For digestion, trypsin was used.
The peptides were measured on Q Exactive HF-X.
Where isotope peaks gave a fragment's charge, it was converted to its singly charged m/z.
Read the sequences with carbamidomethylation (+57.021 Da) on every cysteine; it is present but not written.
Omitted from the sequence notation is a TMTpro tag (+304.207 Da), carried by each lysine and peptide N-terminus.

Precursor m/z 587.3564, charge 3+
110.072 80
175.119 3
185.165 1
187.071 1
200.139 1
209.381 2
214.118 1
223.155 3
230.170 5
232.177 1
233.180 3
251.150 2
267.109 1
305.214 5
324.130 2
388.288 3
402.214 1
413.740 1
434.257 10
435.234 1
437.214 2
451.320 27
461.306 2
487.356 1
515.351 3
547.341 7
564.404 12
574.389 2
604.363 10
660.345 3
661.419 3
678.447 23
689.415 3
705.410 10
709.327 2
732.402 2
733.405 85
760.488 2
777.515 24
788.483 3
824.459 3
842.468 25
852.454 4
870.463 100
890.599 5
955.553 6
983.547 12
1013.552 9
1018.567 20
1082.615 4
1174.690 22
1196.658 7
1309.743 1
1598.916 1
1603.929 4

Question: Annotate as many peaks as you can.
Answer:
y1 +K	451.320
y2 +I	564.404
y3 +N	678.447
y4 +V	777.515
y5 +I	890.599
b1 +E	434.257
b2 +I	547.341
b3 +G	604.363
b4 +E	733.405
b5 +H	870.463
b6 +I	983.547
b7 +V	1082.615
b8 +N	1196.658
b9 +I	1309.743
y3-NH3	661.419
y4-NH3	760.488
b5-H2O	852.454
a4	705.410
a5	842.468
a6	955.553
GE internal	187.071
VN internal	214.118
HI-CO internal	223.155
HI internal	251.150
EH internal	267.109
GEH internal	324.130
IGEH internal	437.214
Imm-H	110.072
intact tag	305.214

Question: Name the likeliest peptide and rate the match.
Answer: EIGEHIVNIK (confidence 99%)